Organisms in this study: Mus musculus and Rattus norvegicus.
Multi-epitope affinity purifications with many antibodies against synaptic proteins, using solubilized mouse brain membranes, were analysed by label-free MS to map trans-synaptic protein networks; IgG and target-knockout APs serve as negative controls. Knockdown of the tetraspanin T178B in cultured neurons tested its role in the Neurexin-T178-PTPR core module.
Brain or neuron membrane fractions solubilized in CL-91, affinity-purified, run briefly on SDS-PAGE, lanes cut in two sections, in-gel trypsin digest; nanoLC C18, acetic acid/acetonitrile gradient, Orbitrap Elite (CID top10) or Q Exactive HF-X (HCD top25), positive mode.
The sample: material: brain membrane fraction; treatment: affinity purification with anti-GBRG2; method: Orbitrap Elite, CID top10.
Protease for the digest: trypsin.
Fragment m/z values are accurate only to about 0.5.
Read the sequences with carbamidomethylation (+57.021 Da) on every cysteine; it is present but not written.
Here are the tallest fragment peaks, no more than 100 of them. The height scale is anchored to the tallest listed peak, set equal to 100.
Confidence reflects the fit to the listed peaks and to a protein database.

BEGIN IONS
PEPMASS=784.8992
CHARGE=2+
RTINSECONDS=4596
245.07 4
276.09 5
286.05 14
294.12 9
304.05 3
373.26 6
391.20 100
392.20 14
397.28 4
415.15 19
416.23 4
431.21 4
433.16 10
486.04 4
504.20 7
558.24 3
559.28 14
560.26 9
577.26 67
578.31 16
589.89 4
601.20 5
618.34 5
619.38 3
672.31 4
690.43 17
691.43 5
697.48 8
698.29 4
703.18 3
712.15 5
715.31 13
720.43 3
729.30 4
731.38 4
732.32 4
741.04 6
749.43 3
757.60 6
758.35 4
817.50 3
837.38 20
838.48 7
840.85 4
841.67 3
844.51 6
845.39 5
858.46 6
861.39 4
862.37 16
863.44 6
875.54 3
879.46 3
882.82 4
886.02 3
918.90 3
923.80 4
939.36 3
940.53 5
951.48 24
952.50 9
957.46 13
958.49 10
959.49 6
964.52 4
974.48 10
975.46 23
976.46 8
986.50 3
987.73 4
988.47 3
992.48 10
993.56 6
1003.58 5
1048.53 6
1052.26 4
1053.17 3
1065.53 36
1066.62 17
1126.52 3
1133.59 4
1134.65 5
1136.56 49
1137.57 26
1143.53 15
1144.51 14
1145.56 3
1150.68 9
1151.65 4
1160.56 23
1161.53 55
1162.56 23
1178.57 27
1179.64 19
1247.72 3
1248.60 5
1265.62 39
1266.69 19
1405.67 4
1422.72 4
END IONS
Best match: FK(fo)EANNFLWPFK [toss-up, 60%]; alternatively (fo)-FKEANNFLWPFK [long shot, 30%]
Precursor neutral mass: 1567.784 Da
Ions assigned (best match): y2 = 294.12; y3 = 391.20; y4 = 577.26; y5 = 690.43; y6 = 837.38; y7 = 951.48; y8 = 1065.53; y9 = 1136.56; y10 = 1265.62; b2 = 304.05; b3 = 433.16; b4 = 504.20; b5 = 618.34; b6 = 732.32; b7 = 879.46; b8 = 992.48; b9 = 1178.57; b11 = 1422.72; y3-H2O = 373.26; y4-H2O = 559.28; y8-NH3 = 1048.53; y10-NH3 = 1248.60; b2-H2O = 286.05; b3-H2O = 415.15; b5-NH3 = 601.20; b6-NH3 = 715.31; b7-H2O = 861.39; b7-NH3 = 862.37; b8-H2O = 974.48; b8-NH3 = 975.46; b9-H2O = 1160.56; b9-NH3 = 1161.53; b11-NH3 = 1405.67; y3 iso1 = 392.20; y4 iso1 = 578.31; y5 iso1 = 691.43; y6 iso1 = 838.48; b7-NH3 iso1 = 863.44; y7 iso1 = 952.50; b8-NH3 iso1 = 976.46; b8 iso1 = 993.56; y8 iso1 = 1066.62; y9 iso1 = 1137.57; b9-NH3 iso1 = 1162.56; b9 iso1 = 1179.64; y10 iso1 = 1266.69